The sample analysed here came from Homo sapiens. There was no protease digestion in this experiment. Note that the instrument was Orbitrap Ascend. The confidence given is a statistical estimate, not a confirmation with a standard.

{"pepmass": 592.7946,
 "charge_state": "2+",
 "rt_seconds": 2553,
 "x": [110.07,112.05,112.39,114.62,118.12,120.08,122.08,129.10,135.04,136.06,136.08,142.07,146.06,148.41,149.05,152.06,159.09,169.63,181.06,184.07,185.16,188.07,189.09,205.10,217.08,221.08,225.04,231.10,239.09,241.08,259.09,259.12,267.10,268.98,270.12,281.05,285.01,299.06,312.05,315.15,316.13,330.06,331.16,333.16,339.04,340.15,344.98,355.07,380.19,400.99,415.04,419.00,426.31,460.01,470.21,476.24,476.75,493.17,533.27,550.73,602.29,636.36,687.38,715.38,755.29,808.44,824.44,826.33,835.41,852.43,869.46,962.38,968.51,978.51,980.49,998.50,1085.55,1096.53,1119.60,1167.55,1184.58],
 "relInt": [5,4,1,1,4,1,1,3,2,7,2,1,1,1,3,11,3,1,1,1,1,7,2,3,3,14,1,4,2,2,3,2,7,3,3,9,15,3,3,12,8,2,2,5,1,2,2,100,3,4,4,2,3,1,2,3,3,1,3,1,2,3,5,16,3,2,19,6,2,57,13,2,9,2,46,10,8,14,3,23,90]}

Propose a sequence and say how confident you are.
* SEARASLHQW [0.99]

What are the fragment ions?
110.07 is imm H, 159.09 is imm W, 189.09 is a2, 205.10 is y1, 217.08 is b2, 315.15 is y2-H2O, 316.13 is y2-NH3, 333.16 is y2, 470.21 is y3, 476.24 is y8-NH3++, 602.29 is b6, 687.38 is a7, 715.38 is b7, 824.44 is a8, 835.41 is b8-NH3, 852.43 is b8, 968.51 is y8, 980.49 is b9, 1184.58 is parent

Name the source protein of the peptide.
Ras and Rab interactor-like protein (RINL, Q6ZS11), residues 522 to 531.

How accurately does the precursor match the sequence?
A theoretical m/z of 592.7940 puts the error at +1.0 ppm.